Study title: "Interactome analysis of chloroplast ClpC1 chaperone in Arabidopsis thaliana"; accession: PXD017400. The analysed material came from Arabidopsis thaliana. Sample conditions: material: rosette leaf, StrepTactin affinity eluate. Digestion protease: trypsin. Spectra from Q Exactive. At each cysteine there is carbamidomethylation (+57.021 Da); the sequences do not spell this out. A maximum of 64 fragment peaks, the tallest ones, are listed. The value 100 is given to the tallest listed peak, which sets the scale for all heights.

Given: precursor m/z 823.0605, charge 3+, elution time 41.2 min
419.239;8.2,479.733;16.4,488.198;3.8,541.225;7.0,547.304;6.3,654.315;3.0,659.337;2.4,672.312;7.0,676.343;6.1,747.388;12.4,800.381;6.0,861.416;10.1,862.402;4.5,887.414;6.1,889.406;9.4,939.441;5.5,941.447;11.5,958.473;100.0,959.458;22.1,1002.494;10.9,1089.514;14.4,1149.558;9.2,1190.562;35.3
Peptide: SAAEEALQSFSGVTMPNAEQPFR - confident
PTMs: none | Explained intensity: 83% | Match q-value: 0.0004
Marked peaks: 419.239 [y3] | 479.733 [y8++] | 488.198 [b5] | 541.225 [b6-H2O] | 547.304 [y4] | 654.315 [b7-H2O] | 672.312 [b7] | 676.343 [y5] | 747.388 [y6] | 800.381 [b8] | 861.416 [y7] | 887.414 [b9] | 889.406 [y16-H2O++] | 941.447 [y8-NH3] | 958.473 [y8] | 1089.514 [y9] | 1190.562 [y10]